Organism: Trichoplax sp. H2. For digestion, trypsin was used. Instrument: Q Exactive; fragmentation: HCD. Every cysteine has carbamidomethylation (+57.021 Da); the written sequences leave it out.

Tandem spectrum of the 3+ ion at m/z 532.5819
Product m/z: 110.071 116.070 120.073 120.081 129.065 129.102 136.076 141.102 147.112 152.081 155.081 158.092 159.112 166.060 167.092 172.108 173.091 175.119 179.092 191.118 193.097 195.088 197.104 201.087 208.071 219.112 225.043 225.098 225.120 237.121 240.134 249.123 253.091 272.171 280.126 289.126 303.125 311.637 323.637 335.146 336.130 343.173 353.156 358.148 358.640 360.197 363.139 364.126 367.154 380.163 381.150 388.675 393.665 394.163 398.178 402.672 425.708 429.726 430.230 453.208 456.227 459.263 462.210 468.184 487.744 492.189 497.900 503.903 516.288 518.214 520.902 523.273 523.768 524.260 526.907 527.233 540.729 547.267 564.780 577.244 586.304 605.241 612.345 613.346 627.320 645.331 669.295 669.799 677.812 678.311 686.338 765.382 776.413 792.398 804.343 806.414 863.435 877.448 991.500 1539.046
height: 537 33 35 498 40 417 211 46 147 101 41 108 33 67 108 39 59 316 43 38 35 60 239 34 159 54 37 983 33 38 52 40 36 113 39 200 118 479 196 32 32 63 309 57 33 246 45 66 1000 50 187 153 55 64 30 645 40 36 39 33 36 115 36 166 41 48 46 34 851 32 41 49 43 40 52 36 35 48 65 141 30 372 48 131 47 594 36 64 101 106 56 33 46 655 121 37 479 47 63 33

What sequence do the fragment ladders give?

For precursor m/z 532.5819 and charge 3+: neutral mass 1594.724 Da.

The y-ion series, read from the C-terminus, with a start of 19.018 (water plus a proton):
y1 175.119: +156.101 = R
y3 360.197: +185.078 = a gap that fits A + N, or G + Q (order open)
y4 459.263: +99.066 = V
y5 516.288: +57.025 = G
y6 645.331: +129.043 = E
y7 792.398: +147.067 = F
y8 863.435: +71.037 = A
y9 991.500: +128.065 = Q
Gap from the last y ion to MH+: 604.23 = a stretch that the mass alone does not identify

Reading from the N-terminal end, the b series starts at a proton (1.007):
b2 225.098: +224.091 = a gap that fits H + S (order open)
b3 353.156: +128.058 = Q
b4 468.184: +115.028 = D
b5 605.241: +137.057 = H
b7 804.343: +199.102 = a gap that fits A + Q (order open)

Putting the steps together: <224.091>QDHQAFEGV<185.078>R. This is not a full sequence.

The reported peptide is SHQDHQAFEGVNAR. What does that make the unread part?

224.091: SH, 224.091 by calculation
185.078: NA, 185.080 by calculation
Total: 1594.724 Da calculated, 1594.724 Da from the precursor.

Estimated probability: 99%
Identified fragments: H immonium 110.071 | F immonium 120.081 | y1-NH3 158.092 | y1 175.119 | AF-CO internal 191.118 | a2 197.104 | AF internal 219.112 | b2 225.098 | DH internal 253.091 | b5^2 303.125 | b3-H2O 335.146 | b3-NH3 336.130 | y3-NH3 343.173 | b3 353.156 | b6-H2O^2 358.148 | b6-NH3^2 358.640 | y3 360.197 | b6^2 367.154 | HQD internal 381.150 | b7-H2O^2 393.665 | b7-NH3^2 394.163 | b7^2 402.672 | y4 459.263 | b4 468.184 | y5 516.288 | prec-NH3^3 526.907 | b9^2 540.729 | y10^2 564.780 | a5 577.244 | b5 605.241 | y6-H2O 627.320 | y6 645.331 | y12-NH3^2 677.812 | y12-NH3^2 iso1 678.311 | y7 792.398 | b7 804.343 | y8 863.435 | y9 991.500